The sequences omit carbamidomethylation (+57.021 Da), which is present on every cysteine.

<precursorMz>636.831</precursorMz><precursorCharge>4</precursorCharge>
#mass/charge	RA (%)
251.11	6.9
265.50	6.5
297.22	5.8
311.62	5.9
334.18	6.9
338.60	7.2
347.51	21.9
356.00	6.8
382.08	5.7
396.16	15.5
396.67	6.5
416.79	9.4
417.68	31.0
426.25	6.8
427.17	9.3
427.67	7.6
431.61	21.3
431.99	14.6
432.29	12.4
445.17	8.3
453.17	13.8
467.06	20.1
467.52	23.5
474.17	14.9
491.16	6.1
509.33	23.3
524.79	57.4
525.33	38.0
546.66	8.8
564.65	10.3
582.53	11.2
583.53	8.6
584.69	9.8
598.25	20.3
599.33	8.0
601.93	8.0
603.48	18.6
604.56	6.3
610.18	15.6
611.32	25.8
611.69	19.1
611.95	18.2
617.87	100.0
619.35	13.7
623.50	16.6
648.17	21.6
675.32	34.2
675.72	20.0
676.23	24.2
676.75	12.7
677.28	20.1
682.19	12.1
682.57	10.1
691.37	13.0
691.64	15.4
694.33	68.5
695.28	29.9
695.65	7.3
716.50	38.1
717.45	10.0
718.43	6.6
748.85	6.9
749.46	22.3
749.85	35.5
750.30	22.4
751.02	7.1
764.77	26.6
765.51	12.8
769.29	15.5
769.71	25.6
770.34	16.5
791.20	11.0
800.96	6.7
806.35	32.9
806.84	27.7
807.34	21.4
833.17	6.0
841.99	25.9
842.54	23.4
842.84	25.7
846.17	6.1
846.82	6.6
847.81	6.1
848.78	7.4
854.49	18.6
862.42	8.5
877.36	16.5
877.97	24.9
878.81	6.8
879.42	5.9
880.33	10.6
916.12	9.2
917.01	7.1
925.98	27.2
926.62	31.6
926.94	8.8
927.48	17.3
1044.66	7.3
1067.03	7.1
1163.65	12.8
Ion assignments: {"y5": 603.48, "y6 +L": 716.50, "y9 +FYH": 1163.65, "y9 2+": 582.53, "y11 2+ +SV": 675.32, "y12 2+ +F": 748.85, "y13 2+ +D": 806.35, "y14 2+ +A": 841.99, "y15 2+ +A": 877.36, "y16 2+ +P": 925.98, "y16 3+": 617.87, "b6": 694.33, "b7 2+ +P": 396.16, "b8 +A": 862.42, "b8 2+": 431.99, "b9 2+ +A": 467.52, "b10 2+ +D": 524.79, "b11 2+ +F": 598.25, "b13 2+ +SV": 691.64, "y5 iso1": 604.56, "b6 iso1": 695.28, "y6 iso1": 717.45}
Suggested sequence: THREGLPAADFSVFYHLISIDR - 99%
Modifications: none | Monoisotopic mass: 2543.2921 Da | Explained intensity: 35% | Cleavages seen: 9 of 21 | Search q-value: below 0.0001 | Source protein: NADH-quinone oxidoreductase subunit C/D (nuoC, Q8XCW9) | Protein positions: 86-107 | Species: Escherichia coli | Measured neutral mass: 2543.295 Da | Residues whose order the peaks leave open: T1-L6, S12-V13, F14-H16, I18-R22

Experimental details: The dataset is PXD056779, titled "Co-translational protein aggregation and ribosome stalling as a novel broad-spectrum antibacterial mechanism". Material from Escherichia coli was analysed. Experimental condition: material: cells. The sample was digested using trypsin. The mass spectrometer was LTQ Orbitrap Elite. Low-resolution MS/MS; allow 0.5 m/z on fragment masses.